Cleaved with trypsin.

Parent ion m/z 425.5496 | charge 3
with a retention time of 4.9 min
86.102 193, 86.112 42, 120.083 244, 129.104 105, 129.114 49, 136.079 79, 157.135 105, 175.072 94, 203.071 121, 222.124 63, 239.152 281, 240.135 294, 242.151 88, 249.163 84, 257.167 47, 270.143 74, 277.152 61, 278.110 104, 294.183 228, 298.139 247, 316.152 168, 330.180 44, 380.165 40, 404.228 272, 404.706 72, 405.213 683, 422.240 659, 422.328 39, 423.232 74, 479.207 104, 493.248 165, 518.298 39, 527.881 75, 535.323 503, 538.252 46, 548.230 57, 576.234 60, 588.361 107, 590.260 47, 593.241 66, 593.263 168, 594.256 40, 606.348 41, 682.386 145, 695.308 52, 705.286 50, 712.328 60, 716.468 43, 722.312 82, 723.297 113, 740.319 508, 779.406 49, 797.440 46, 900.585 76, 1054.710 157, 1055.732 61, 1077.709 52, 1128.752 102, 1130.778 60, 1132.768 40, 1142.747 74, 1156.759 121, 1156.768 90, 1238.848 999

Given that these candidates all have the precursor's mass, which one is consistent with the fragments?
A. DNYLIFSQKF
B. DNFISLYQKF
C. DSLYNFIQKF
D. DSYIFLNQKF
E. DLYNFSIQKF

C; DSLYNFIQKF.

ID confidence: 0.90
Peak identities: 120.083 -> immonium F; 175.072 -> a2+; 242.151 -> int. IQ; 277.152 -> y2-NH3+; 294.183 -> y2+; 298.139 -> b3-H2O+; 316.152 -> b3+; 404.228 -> y3-H2O+; 405.213 -> y3-NH3+; 422.240 -> y3+; 479.207 -> b4+; 518.298 -> y4-NH3+; 535.323 -> y4+; 576.234 -> b5-NH3+; 593.263 -> b5+; 682.386 -> y5+; 712.328 -> a6+; 722.312 -> b6-H2O+; 723.297 -> b6-NH3+; 740.319 -> b6+; 779.406 -> y6-NH3+